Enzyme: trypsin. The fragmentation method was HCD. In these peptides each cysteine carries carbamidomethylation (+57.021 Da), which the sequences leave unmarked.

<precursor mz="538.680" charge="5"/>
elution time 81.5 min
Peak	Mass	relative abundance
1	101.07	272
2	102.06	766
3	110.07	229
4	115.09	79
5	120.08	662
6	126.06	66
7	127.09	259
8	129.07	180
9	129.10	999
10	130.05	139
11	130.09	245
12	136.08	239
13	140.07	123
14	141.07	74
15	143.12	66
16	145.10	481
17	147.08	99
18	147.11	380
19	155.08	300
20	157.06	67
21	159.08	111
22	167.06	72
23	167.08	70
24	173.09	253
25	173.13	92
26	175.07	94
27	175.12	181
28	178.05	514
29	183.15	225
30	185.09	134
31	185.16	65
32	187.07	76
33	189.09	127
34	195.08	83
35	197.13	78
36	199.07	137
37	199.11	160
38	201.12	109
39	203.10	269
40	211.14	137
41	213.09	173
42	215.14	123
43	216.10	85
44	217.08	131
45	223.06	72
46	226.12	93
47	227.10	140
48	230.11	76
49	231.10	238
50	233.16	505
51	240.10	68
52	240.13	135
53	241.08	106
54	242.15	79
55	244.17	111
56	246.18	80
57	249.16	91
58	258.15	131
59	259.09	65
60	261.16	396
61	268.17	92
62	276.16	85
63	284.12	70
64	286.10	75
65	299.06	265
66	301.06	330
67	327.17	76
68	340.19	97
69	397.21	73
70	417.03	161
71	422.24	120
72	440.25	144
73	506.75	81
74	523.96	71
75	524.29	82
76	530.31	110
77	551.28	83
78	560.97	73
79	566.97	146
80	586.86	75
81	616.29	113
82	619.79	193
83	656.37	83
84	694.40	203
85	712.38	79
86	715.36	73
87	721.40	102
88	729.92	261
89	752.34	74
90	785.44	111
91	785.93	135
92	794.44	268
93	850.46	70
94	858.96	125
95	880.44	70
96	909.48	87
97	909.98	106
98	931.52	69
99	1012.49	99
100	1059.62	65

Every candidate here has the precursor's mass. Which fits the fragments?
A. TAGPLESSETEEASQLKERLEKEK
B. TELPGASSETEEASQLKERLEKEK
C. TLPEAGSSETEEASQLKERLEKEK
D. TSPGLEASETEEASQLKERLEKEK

Final answer: A, TAGPLESSETEEASQLKERLEKEK. The b and y ions that match come to 16 for A, 13 for B, 13 for C and 13 for D.

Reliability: probable
Explained peaks:
  147.11 y1
  276.16 y2
  268.17 y6³⁺
  931.52 y7
  1059.62 y8
  530.31 y8²⁺
  586.86 y9²⁺
  694.40 y11²⁺
  729.92 y12²⁺
  794.44 y13²⁺
  858.96 y14²⁺
  909.48 y15²⁺
  173.09 b2
  230.11 b3
  327.17 b4
  440.25 b5
  129.10 y1-H2O
  130.09 y1-NH3
  258.15 y2-H2O
  721.40 y12-NH3²⁺
  785.93 y13-NH3²⁺
  850.46 y14-NH3²⁺
  155.08 b2-H2O
  422.24 b5-H2O
  551.28 b6-H2O
  145.10 a2
  226.12 int. AGP
  340.19 int. PLE
  397.21 int. GPLE
  101.07 imm Q
  102.06 imm E
  909.98 y15²⁺ M+1